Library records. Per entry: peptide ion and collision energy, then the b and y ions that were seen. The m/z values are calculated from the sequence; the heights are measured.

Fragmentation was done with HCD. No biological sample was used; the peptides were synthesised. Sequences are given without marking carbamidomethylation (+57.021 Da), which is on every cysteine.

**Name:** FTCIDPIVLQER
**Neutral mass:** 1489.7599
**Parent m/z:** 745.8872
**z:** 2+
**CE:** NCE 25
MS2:
m/z: 175.119, i: 0.07, annotation: y1
m/z: 249.123, i: 0.13, annotation: b2
m/z: 304.162, i: 0.04, annotation: y2
m/z: 409.154, i: 0.34, annotation: b3
m/z: 427.758, i: 0.01, annotation: y7²⁺
m/z: 432.220, i: 0.14, annotation: y3
m/z: 522.238, i: 0.14, annotation: b4
m/z: 545.304, i: 0.22, annotation: y4
m/z: 621.829, i: 0.26, annotation: y10²⁺
m/z: 637.265, i: 0.33, annotation: b5
m/z: 644.373, i: 0.12, annotation: y5
m/z: 672.353, i: 0.08, annotation: y11²⁺
m/z: 757.457, i: 0.01, annotation: y6
m/z: 847.402, i: 0.04, annotation: b7
m/z: 854.509, i: 1.00, annotation: y7
m/z: 946.470, i: 0.08, annotation: b8
m/z: 969.536, i: 0.84, annotation: y8
m/z: 1082.620, i: 0.28, annotation: y9
m/z: 1242.651, i: 0.17, annotation: y10

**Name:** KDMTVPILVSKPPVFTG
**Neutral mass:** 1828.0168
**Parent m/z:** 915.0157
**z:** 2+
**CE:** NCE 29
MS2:
m/z: 244.129, i: 0.17, annotation: b2
m/z: 324.155, i: 0.01, annotation: y3
m/z: 375.170, i: 0.13, annotation: b3
m/z: 476.217, i: 0.09, annotation: b4
m/z: 499.291, i: 0.02, annotation: b9²⁺
m/z: 520.277, i: 0.04, annotation: y5
m/z: 575.286, i: 0.65, annotation: b5
m/z: 617.329, i: 1.00, annotation: y6
m/z: 627.876, i: 0.02, annotation: y12²⁺
m/z: 655.381, i: 0.02, annotation: b12²⁺
m/z: 672.339, i: 0.02, annotation: b6
m/z: 745.424, i: 0.09, annotation: y7
m/z: 753.442, i: 0.03, annotation: b14²⁺
m/z: 785.423, i: 0.05, annotation: b7
m/z: 826.976, i: 0.02, annotation: b15²⁺
m/z: 832.456, i: 0.14, annotation: y8
m/z: 877.500, i: 0.02, annotation: b16²⁺
m/z: 898.507, i: 0.07, annotation: b8
m/z: 931.525, i: 0.10, annotation: y9
m/z: 997.575, i: 0.08, annotation: b9
m/z: 1044.609, i: 0.08, annotation: y10
m/z: 1084.607, i: 0.02, annotation: b10
m/z: 1157.693, i: 0.02, annotation: y11
m/z: 1212.702, i: 0.05, annotation: b11
m/z: 1254.746, i: 0.53, annotation: y12
m/z: 1353.814, i: 0.02, annotation: y13

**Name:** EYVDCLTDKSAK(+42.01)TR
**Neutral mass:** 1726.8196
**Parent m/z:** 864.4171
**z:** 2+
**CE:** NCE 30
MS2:
m/z: 175.119, i: 0.12, annotation: y1
m/z: 276.167, i: 0.11, annotation: y2
m/z: 293.113, i: 0.50, annotation: b2
m/z: 392.182, i: 0.06, annotation: b3
m/z: 446.272, i: 0.11, annotation: y3
m/z: 507.209, i: 0.10, annotation: b4
m/z: 517.309, i: 0.18, annotation: y4
m/z: 531.301, i: 0.06, annotation: y9²⁺
m/z: 604.341, i: 0.56, annotation: y5
m/z: 611.316, i: 0.93, annotation: y10²⁺
m/z: 667.239, i: 0.09, annotation: b5
m/z: 668.830, i: 0.62, annotation: y11²⁺
m/z: 718.364, i: 0.72, annotation: y12²⁺
m/z: 732.436, i: 0.68, annotation: y6
m/z: 780.323, i: 0.05, annotation: b6
m/z: 799.896, i: 0.27, annotation: y13²⁺
m/z: 847.463, i: 0.47, annotation: y7
m/z: 948.511, i: 1.00, annotation: y8
m/z: 1061.595, i: 0.38, annotation: y9
m/z: 1221.626, i: 0.31, annotation: y10
m/z: 1336.653, i: 0.59, annotation: y11
m/z: 1435.721, i: 0.16, annotation: y12